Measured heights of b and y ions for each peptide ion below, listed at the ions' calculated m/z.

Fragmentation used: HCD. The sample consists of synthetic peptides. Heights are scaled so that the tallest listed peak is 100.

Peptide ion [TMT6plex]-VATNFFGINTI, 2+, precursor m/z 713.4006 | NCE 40
(132.102,7.0) y(1)+
(233.150,16.0) y(2)+
(329.239,34.0) b(1)+
(347.193,2.0) y(3)+
(400.276,32.0) b(2)+
(501.323,23.0) b(3)+
(615.366,100.0) b(4)+
(762.435,73.0) b(5)+
(909.503,26.0) b(6)+
(966.525,53.0) b(7)+
(1079.609,3.0) b(8)+

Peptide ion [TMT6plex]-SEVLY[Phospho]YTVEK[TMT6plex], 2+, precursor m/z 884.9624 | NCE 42
(317.202,28.0) b(1)+
(376.276,48.0) y(1)+
(446.245,100.0) b(2)+
(505.318,29.0) y(2)+
(545.313,57.0) b(3)+
(604.387,14.0) y(3)+
(658.397,40.0) b(4)+
(705.434,13.0) y(4)+
(868.498,9.0) y(5)+
(901.427,15.0) b(5)+
(1064.490,4.0) b(6)+
(1111.527,3.0) y(6)+
(1224.611,2.0) y(7)+
(1393.649,1.0) b(9)+

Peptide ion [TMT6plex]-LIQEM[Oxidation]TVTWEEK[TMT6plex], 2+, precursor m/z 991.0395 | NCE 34
(343.254,100.0) b(1)+
(376.276,56.0) y(1)+
(456.338,62.0) b(2)+
(505.318,39.0) y(2)+
(584.397,33.0) b(3)+
(634.361,21.0) y(3)+
(713.440,30.0) b(4)+
(820.440,21.0) y(4)+
(860.475,4.0) b(5)+
(921.488,32.0) y(5)+
(961.523,5.0) b(6)+
(1020.556,16.0) y(6)+
(1060.591,6.0) b(7)+
(1121.604,10.0) y(7)+
(1161.639,4.0) b(8)+
(1268.639,2.0) y(8)+
(1397.682,2.0) y(9)+
(1476.761,2.0) b(10)+
(1525.741,2.0) y(10)+
(1605.803,1.0) b(11)+
(1638.825,1.0) y(11)+